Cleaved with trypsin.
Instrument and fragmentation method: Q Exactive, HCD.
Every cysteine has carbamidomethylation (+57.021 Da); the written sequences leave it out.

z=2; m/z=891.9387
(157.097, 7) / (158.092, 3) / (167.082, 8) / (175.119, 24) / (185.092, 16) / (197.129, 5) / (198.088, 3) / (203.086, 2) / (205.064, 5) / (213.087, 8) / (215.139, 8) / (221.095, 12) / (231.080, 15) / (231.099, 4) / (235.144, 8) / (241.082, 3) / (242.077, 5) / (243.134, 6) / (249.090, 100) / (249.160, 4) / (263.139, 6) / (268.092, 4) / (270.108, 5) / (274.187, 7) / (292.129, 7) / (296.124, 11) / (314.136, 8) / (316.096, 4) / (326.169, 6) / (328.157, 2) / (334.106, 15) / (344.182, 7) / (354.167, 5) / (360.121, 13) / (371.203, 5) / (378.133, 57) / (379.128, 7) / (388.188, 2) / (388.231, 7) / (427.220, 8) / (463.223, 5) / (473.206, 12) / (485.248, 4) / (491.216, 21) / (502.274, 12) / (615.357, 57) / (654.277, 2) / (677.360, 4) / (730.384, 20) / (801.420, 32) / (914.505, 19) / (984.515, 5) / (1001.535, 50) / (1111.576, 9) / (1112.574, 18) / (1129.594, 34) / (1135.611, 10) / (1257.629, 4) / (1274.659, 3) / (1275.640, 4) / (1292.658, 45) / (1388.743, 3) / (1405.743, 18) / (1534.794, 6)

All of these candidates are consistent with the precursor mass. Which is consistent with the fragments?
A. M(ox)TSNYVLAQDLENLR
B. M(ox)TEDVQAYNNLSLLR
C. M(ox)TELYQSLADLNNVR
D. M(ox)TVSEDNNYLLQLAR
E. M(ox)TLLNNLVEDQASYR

Final answer: C, M(ox)TELYQSLADLNNVR. Matched b and y ions per candidate: 3 for A, 5 for B, 17 for C, 3 for D and 3 for E.

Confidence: 0.99
Matched peaks:
175.119 → y1
274.187 → y2
388.231 → y3
502.274 → y4
615.357 → y5
730.384 → y6
801.420 → y7
914.505 → y8
1001.535 → y9
1129.594 → y10
1292.658 → y11
1405.743 → y12
1534.794 → y13
249.090 → b2
378.133 → b3
491.216 → b4
654.277 → b5
158.092 → y1-NH3
371.203 → y3-NH3
485.248 → y4-NH3
984.515 → y9-NH3
1111.576 → y10-H2O
1112.574 → y10-NH3
1274.659 → y11-H2O
1275.640 → y11-NH3
185.092 → b2-CH4SO
231.080 → b2-H2O
314.136 → b3-CH4SO
360.121 → b3-H2O
427.220 → b4-CH4SO
473.206 → b4-H2O
221.095 → a2
463.223 → a4
213.087 → TE-H2O internal
215.139 → EL-CO internal
231.099 → TE internal
243.134 → EL internal
292.129 → YQ internal
326.169 → TEL-H2O internal
344.182 → TEL internal